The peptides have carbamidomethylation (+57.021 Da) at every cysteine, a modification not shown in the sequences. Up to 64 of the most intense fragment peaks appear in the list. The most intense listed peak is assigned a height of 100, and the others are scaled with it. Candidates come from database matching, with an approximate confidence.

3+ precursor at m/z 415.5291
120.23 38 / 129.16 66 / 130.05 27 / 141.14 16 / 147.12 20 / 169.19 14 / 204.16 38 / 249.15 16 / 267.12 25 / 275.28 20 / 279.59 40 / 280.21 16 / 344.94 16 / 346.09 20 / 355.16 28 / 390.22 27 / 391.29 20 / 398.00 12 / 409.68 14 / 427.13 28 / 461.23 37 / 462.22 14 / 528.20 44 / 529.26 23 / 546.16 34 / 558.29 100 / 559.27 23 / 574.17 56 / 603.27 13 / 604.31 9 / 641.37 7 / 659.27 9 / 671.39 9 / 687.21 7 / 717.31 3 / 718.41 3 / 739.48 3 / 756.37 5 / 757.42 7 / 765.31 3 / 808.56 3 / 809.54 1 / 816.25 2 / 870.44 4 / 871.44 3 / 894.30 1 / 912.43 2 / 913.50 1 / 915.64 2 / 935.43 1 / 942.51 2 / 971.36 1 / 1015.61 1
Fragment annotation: 147.12 = y1 | 204.16 = y2 | 390.22 = y4 | 461.23 = y5 | 558.29 = y6 | 279.59 = y6 2+ | 671.39 = y7 | 808.56 = y8 | 574.17 = b4 | 687.21 = b5 | 912.43 = b8 | 129.16 = y1-H2O | 756.37 = a6 | 409.68 = precursor-H2O 3+ | 120.23 = immonium F | 462.22 = y5 isotope | 559.27 = y6 isotope | 809.54 = y8 isotope
Assignment: FCEHIPAGEGK
Assignment confidence: 99%
Molecular formula: C54H81N15O17S
Error: -0.1 ppm
Intensity explained: 53%
Protein: Golgi apparatus protein 1 (glg1a, A0A8M1PU45)
Location: 293-303
Organism: Danio rerio
Precursor neutral mass: 1243.565 Da

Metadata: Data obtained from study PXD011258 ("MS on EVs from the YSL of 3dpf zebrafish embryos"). organism=Danio rerio. The study characterises extracellular vesicles (exosomes) in zebrafish using CD63-pHluorin as a marker. EVs from cultured zebrafish fibroblasts were profiled first. Then EVs from dissociated 3 dpf embryos expressing CD63-pHluorin in the yolk syncytial layer were enriched by GFP-trap and compared with a background pull-down from non-expressing control embryos. Conditions of this sample: material: extracellular vesicles. The digestion used trypsin. The measurements used LTQ Orbitrap as the mass spectrometer and HCD for fragmentation. Fragment m/z values are accurate only to about 0.5.